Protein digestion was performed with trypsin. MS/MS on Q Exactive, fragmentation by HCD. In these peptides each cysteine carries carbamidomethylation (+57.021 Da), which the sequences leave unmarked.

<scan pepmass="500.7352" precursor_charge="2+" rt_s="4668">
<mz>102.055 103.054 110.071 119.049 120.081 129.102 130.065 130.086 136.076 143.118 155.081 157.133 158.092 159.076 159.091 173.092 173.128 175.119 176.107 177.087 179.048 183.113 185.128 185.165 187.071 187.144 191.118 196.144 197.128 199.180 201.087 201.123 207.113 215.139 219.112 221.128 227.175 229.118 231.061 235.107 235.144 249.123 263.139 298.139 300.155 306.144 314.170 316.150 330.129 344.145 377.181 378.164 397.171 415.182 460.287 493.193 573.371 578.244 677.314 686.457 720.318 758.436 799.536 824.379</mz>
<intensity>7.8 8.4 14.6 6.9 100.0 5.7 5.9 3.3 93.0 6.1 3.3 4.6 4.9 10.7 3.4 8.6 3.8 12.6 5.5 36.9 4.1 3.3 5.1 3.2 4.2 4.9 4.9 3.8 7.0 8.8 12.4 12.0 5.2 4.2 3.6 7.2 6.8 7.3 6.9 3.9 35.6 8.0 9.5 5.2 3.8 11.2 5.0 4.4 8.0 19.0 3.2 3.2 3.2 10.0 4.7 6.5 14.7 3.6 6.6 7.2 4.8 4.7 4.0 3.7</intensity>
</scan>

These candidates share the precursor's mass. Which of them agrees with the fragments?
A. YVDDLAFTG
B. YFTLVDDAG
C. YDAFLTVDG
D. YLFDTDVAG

The answer is YVDDLAFTG, option A.

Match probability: 0.98
Peaks accounted for:
120.081 imm F
136.076 imm Y
177.087 y2+
235.144 a2+
344.145 internal DDL
201.123 internal DL-CO
306.144 y3-H2O+
159.076 y2-H2O+
415.182 internal DDLA
263.139 b2+
249.123 internal FT
330.129 internal VDD
229.118 internal DL
221.128 internal FT-CO
231.061 internal DD
677.314 b6+
493.193 b4+
185.128 internal LA
191.118 internal AF-CO
720.318 y7-H2O+
157.133 internal LA-CO
300.155 internal DLA
824.379 b7+
219.112 internal AF
377.181 y4-H2O+
378.164 b3+